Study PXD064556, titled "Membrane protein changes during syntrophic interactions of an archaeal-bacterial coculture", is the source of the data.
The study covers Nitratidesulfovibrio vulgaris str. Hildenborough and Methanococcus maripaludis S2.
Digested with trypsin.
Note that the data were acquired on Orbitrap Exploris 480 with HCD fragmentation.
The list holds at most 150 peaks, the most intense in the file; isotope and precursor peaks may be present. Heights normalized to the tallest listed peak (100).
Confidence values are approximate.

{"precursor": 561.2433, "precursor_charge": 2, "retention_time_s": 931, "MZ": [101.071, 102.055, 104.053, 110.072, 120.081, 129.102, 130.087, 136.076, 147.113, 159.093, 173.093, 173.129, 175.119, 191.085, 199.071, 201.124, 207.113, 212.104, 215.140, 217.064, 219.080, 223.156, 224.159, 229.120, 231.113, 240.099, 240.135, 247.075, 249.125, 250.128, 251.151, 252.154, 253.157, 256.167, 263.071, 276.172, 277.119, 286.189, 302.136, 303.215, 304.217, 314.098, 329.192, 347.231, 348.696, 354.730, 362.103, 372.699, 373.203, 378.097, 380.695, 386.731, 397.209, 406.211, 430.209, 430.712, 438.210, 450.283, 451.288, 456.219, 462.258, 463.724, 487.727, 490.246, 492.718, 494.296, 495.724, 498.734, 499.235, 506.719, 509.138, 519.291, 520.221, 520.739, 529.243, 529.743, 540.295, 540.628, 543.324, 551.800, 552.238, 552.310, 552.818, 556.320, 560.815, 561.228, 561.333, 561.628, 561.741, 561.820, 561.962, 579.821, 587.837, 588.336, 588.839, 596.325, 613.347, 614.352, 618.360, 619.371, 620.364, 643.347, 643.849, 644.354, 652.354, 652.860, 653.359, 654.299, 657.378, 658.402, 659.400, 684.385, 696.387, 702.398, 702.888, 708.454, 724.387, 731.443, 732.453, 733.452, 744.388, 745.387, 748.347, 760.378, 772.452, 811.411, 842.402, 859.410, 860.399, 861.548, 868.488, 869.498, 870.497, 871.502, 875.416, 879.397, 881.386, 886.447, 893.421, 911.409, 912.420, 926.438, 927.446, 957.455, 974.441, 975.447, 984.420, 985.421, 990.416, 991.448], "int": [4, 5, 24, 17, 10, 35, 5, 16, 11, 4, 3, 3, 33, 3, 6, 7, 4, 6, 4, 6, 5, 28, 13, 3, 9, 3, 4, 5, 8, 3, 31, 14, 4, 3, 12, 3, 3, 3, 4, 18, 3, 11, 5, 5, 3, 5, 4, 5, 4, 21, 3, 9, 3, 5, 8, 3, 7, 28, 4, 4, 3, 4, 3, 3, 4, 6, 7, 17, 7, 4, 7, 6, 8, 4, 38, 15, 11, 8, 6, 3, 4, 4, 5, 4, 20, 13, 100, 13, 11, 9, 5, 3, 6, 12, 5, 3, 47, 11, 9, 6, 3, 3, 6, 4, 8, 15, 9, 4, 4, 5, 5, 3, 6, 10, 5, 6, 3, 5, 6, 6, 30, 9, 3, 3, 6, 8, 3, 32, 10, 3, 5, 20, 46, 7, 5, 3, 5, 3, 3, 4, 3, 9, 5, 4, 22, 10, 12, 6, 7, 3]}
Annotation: 175.119 -> y1 +R | 303.215 -> y2 +K | 450.283 -> y3 +F | 613.347 -> y4 +Y | 744.388 -> y5 +M | 372.699 -> y5^2+ | 859.410 -> y6 +D | 430.209 -> y6^2+ | 974.441 -> y7 +D | 487.727 -> y7^2+ | 263.071 -> b2 +M[Oxidation]D | 378.097 -> b3 +D | 509.138 -> b4 +M | 286.189 -> y2-NH3 | 596.325 -> y4-NH3 | 199.071 -> b2-CH4SO | 314.098 -> b3-CH4SO | 529.243 -> prec-CH4SO^2+ | 552.238 -> prec-H2O^2+ | 362.103 -> internal-DDM | 104.053 -> imm(M) | 120.081 -> imm(F) | 136.076 -> imm(Y) | 304.217 -> y2 13C | 373.203 -> y5^2+ 13C | 430.712 -> y6^2+ 13C | 451.288 -> y3 13C | 529.743 -> prec-CH4SO^2+ 13C | 614.352 -> y4 13C | 745.387 -> y5 13C | 975.447 -> y7 13C
Assignment: M[Oxidation]DDMYFKR
Match probability: 99%
PTMs: oxidation on M1
Formula: C48H72N12O15S2
Theoretical neutral mass: 1120.4682 Da
Share of listed intensity explained: 32%
Protein match: protein-glutamate O-methyltransferase (cheR, Q6LYQ8)
Location: 1-8
Protein's organism: Methanococcus maripaludis
Neutral mass: 1120.472 Da